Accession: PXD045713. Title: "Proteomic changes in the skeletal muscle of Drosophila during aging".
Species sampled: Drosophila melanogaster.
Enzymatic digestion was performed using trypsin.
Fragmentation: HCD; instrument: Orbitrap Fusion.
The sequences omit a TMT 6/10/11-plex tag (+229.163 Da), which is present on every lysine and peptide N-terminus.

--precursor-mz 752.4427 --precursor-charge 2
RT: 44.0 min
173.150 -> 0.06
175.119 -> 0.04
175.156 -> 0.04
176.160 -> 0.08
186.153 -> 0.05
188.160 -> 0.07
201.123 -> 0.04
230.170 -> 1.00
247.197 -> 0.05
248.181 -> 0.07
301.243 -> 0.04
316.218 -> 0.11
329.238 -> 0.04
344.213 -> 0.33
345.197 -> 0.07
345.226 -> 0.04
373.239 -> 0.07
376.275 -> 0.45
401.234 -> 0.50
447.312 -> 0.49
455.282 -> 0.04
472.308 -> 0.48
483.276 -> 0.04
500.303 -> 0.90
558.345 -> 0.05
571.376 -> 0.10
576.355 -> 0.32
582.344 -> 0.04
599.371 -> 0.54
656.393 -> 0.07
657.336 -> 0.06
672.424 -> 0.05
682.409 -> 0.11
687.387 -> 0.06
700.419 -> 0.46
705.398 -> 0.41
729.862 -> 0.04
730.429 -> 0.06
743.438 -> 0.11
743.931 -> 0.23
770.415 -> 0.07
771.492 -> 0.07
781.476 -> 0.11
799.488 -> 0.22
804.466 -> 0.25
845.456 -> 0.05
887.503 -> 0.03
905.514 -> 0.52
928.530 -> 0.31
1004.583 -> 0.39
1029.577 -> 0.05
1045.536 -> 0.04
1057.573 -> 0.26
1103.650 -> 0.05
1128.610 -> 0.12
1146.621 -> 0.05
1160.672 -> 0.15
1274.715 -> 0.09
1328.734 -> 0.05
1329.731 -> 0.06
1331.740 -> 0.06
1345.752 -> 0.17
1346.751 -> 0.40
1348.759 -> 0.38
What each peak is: 376.275 y1, 447.312 y2, 576.355 y3, 705.398 y4, 804.466 y5, 905.514 y6, 1004.583 y7, 1103.650 y8, 1160.672 y9, 344.213 b1, 401.234 b2, 500.303 b3, 599.371 b4, 700.419 b5, 799.488 b6, 928.530 b7, 1057.573 b8, 1128.610 b9, 558.345 y3-H2O, 687.387 y4-H2O, 887.503 y6-H2O, 483.276 b3-NH3, 582.344 b4-NH3, 682.409 b5-H2O, 781.476 b6-H2O, 316.218 a1, 373.239 a2, 472.308 a3, 571.376 a4, 672.424 a5, 771.492 a6, 1029.577 a8, 743.438 precursor-H2O^2+, 743.931 precursor-NH3^2+, 201.123 internal VT, 230.170 cleaved tag
ID: NGVVTVEEAK, confident
Chemical formula: C60[13C]8H116N14[15N]2O21 | Error: -0.1 ppm | Share of listed intensity explained: 80% | Species: Drosophila melanogaster | Observed mass: 1502.871 Da | Order not fixed by the main ion series: none